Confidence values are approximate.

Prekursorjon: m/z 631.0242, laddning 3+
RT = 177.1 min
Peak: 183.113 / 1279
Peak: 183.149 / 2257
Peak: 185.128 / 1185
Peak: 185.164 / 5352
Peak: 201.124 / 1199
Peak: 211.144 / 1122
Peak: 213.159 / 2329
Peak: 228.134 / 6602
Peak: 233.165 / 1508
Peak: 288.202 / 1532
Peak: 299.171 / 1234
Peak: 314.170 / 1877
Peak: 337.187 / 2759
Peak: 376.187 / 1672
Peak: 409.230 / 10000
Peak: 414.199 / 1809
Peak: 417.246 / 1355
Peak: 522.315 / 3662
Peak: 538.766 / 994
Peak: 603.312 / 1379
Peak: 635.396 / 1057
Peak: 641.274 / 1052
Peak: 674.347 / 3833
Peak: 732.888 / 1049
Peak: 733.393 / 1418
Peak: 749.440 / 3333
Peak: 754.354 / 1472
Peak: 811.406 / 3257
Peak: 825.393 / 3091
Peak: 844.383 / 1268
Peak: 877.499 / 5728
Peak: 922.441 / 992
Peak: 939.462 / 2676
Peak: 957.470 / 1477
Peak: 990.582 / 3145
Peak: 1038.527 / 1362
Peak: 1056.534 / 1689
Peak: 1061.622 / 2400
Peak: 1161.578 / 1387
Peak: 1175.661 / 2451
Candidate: AGVIFDINAIQNILPHR
Match confidence: 0.99
Mods: none; Elemental formula: C86H139N25O23; Bonds covered: 10 of 16; Source protein: Bifunctional enzyme LpxC/FabZ (lpxC/fabZ, Q8KBX0); Protein's organism: Chlorobaculum tepidum
Peak annotations:
y3: 409.230
y4: 522.315
y5: 635.396
y6: 749.440
y7: 877.499
y8: 990.582
y9: 1061.622
y10: 1175.661
b3: 228.134
b6: 603.312
int LP-CO: 183.149
int AI: 185.128
int LP: 211.144
int INA: 299.171
int IFD: 376.187
int DINA: 414.199
Probable co-eluting peptide: IVEGPM(ox)KDAVIAELVQHAADELR, charge 4, m/z 630.83; its peaks: b2 213.159, y2 288.202, y3 417.246, y6 674.347, y7 811.406, y8 939.462, b9 957.470, y9 1038.527, b10 1056.534

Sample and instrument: The origin of the sample is Chlorobaculum tepidum TLS. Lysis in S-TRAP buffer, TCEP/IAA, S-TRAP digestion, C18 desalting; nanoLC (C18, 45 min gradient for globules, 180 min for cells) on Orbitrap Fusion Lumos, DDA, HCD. Sample conditions: material: whole cell lysate; time: 40 hours post incubation. The proteins underwent trypsin digestion. The spectra were recorded with HCD fragmentation.